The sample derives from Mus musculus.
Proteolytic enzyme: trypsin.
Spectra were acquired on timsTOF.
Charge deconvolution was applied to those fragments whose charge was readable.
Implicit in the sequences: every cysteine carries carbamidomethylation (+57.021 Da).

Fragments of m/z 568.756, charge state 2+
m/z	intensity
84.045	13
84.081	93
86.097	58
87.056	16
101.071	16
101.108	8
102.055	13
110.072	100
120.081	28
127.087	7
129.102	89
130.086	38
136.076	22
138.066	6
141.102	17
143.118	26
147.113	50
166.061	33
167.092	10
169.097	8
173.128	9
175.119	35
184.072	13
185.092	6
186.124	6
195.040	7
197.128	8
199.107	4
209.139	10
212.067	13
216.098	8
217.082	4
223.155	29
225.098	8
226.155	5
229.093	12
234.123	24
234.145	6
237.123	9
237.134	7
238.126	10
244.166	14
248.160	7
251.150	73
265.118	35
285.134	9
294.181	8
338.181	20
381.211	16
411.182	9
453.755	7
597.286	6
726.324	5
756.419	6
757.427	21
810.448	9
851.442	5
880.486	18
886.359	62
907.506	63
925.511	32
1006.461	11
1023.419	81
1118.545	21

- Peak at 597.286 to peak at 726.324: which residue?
  The interval measures 129.038 and matches glutamate (E), residue mass 129.043.

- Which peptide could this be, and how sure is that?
  #1 LHCESESFK 99%

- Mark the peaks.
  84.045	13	immonium E-18
84.081	93	immonium K-17
86.097	58	immonium L/I
87.056	16	unknown
101.071	16	unknown
101.108	8	immonium K
102.055	13	immonium E
110.072	100	immonium H
120.081	28	immonium F
127.087	7	unknown
129.102	89	y1-18
130.086	38	y1-17
136.076	22	unknown
138.066	6	unknown
141.102	17	unknown
143.118	26	unknown
147.113	50	y1
166.061	33	unknown
167.092	10	unknown
169.097	8	unknown
173.128	9	unknown
175.119	35	unknown
184.072	13	unknown
185.092	6	unknown
186.124	6	unknown
195.040	7	unknown
197.128	8	unknown
199.107	4	unknown
209.139	10	unknown
212.067	13	unknown
216.098	8	unknown
217.082	4	unknown
223.155	29	a2
225.098	8	unknown
226.155	5	unknown
229.093	12	unknown
234.123	24	unknown
234.145	6	unknown
237.123	9	unknown
237.134	7	unknown
238.126	10	unknown
244.166	14	unknown
248.160	7	unknown
251.150	73	b2
265.118	35	unknown
285.134	9	unknown
294.181	8	y2
338.181	20	unknown
381.211	16	y3
411.182	9	b3
453.755	7	unknown
597.286	6	y5
726.324	5	y6
756.419	6	unknown
757.427	21	unknown
810.448	9	unknown
851.442	5	unknown
880.486	18	unknown
886.359	62	y7
907.506	63	unknown
925.511	32	unknown
1006.461	11	unknown
1023.419	81	y8
1118.545	21	unknown

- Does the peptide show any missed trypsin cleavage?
  None were missed.

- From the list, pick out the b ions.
  b2 and b3.

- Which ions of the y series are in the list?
  y1, y2, y3, y5, y6, y7 and y8.